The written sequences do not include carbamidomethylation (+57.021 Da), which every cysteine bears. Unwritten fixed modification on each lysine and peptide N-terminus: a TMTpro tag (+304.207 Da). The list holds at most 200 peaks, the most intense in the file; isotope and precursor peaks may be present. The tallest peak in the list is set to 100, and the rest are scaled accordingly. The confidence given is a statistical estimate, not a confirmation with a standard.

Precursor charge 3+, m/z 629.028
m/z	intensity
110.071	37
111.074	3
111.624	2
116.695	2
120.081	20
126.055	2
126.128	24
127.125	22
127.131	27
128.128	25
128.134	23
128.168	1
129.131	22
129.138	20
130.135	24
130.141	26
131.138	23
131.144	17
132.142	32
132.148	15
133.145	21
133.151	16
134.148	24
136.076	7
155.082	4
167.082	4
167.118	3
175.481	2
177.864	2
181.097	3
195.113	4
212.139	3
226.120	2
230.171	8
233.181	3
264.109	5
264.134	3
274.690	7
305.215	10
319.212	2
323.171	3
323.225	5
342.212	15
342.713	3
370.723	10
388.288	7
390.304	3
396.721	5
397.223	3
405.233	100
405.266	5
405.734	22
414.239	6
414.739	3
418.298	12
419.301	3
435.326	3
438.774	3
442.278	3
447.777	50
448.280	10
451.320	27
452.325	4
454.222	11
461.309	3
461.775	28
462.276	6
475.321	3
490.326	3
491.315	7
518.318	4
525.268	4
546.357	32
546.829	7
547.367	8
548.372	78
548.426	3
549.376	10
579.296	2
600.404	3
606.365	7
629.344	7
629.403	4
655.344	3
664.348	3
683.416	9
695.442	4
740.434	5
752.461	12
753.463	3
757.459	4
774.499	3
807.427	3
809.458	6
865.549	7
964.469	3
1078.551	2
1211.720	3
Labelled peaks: immonium H 110.07 | immonium H 13C 111.07 | immonium F 120.08 | reporter 126.13 | reporter 127.13 | reporter 127.13 | reporter 128.13 | reporter 128.13 | reporter 129.13 | reporter 129.14 | reporter 130.14 | reporter 130.14 | reporter 131.14 | reporter 131.14 | reporter 132.14 | reporter 132.15 | reporter 133.15 | reporter 133.15 | reporter 134.15 | y2++ 274.69 | intact tag 305.22 | b3++ 342.21 | b3++ 13C 342.71 | b4++ 370.72 | a1 390.30 | b5-H3PO4++ 405.23 | b5-H3PO4++ 13C 405.73 | b1 418.30 | b1 13C 419.30 | y1 451.32 | y1 13C 452.33 | b5++ 454.22 | b6-H3PO4++ 461.78 | b6-H3PO4++ 13C 462.28 | b7-H3PO4++ 518.32 | b2 546.36 | b8-H3PO4++ 546.83 | y2 548.37 | y2 13C 549.38 | b3 683.42 | y3 695.44 | b4 740.43 | y4 752.46 | y4 13C 753.46 | b5-H3PO4 809.46 | y5 865.55
Rank 1: LQHGS[+79.9663]ILGFPK, probability 0.99
Modified residues: phosphorylation on S5
Monoisotopic mass: 1884.0520 Da
Intensity explained: 78%
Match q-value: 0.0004
Observed mass: 1884.062 Da
Residues the ladder does not order: none

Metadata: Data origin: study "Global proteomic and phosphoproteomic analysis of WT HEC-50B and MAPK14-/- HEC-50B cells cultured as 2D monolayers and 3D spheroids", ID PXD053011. Taxon: Homo sapiens. Sample conditions: strain: HEC-50B; material: cells; time: 12 days culture; extract: phosphopeptides (Fe-NTA enrichment); mixed conditions: wild type and MAPK14 knockout, 2D monolayer and 3D spheroid; fraction: 2. Peptides were produced with trypsin as the protease. The measurements used Orbitrap Exploris 480 as the mass spectrometer and HCD for fragmentation.